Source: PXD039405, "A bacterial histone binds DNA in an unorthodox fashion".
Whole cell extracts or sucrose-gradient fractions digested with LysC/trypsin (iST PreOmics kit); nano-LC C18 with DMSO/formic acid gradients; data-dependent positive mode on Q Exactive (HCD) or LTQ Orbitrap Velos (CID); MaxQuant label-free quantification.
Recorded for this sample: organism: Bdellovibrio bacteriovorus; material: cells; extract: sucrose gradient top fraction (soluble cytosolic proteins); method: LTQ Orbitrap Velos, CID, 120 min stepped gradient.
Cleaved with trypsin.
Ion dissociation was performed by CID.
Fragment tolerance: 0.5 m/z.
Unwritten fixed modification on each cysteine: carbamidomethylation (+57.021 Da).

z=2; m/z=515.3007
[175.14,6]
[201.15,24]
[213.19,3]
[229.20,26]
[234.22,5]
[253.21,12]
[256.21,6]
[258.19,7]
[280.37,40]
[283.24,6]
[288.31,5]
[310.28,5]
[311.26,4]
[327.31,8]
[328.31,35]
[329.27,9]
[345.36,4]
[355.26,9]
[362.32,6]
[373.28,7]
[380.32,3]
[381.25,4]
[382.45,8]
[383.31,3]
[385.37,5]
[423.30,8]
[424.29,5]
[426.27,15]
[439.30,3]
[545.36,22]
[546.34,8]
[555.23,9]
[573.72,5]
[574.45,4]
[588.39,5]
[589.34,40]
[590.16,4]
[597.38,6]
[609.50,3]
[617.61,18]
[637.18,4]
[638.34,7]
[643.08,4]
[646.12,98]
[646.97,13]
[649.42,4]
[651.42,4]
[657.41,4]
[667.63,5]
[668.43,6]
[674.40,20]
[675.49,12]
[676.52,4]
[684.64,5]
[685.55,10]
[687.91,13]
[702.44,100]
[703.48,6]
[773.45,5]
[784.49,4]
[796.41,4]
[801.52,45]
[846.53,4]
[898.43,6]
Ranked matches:
- DLVLNLQSK	confident, 99%
Modified residues: none
Theoretical neutral mass: 1028.5866 Da
Precursor error: +0.2 ppm
Share of listed intensity explained: 42%
Protein match: Protein-PII uridylyltransferase (B9G79_09310, A0A1Z3N8I9)
Species: Bdellovibrio bacteriovorus
Neutral mass: 1028.587 Da
Ion assignments:
702.44,y6
801.52,y7
589.34,y5
328.31,b3
229.20,b2
201.15,a2
555.23,b5
423.30,b4-H2O
703.48,y6+i
362.32,y3
668.43,b6
234.22,y2
310.28,b3-H2O
796.41,b7
590.16,y5+i
784.49,y7-NH3
651.42,b6-NH3